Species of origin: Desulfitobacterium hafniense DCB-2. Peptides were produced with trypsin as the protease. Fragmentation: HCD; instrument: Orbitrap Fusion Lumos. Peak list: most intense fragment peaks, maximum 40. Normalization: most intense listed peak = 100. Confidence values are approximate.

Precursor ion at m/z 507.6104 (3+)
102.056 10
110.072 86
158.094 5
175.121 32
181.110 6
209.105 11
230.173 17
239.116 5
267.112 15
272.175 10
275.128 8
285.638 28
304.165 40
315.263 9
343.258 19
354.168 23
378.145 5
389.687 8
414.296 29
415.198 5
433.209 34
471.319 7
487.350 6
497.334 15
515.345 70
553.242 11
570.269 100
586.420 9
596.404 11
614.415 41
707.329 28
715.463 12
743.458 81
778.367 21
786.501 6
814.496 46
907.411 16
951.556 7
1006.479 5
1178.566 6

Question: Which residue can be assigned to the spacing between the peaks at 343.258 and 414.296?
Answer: The peaks are 71.038 apart, matching alanine (A) with residue mass 71.037.

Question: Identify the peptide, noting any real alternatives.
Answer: [+229.1629]-IATVEAHHQ[+0.9840]ER, probability 99%

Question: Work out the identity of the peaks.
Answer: 175.121 y1 +R; 304.165 y2 +E; 433.209 y3 +Q[+0.9840]; 570.269 y4 +H; 285.638 y4++; 707.329 y5 +H; 354.168 y5++; 778.367 y6 +A; 389.687 y6++; 907.411 y7 +E; 1006.479 y8 +V; 1178.566 y10 +AT; 343.258 b1 +[+229.1629]-I; 414.296 b2 +A; 515.345 b3 +T; 614.415 b4 +V; 743.458 b5 +E; 814.496 b6 +A; 951.556 b7 +H; 158.094 y1-NH3; 415.198 y3-H2O; 553.242 y4-NH3; 497.334 b3-H2O; 596.404 b4-H2O; 315.263 a1; 487.350 a3; 586.420 a4; 715.463 a5; 786.501 a6; 181.110 internal AH-CO; 209.105 internal AH; 239.116 internal HQ[+0.9840]-CO; 267.112 internal HQ[+0.9840]; 275.128 internal HH; 102.056 imm. E; 110.072 imm. H; 230.173 tag ion

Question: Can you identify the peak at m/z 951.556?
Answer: At m/z 951.556: b7, corresponding to the first 7 residues (IATVEAH), charge 1+.

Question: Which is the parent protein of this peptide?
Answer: Rubrerythrin (Dhaf_0382, B8G1S6), residues 127 to 137.

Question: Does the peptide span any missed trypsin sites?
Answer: Zero missed sites.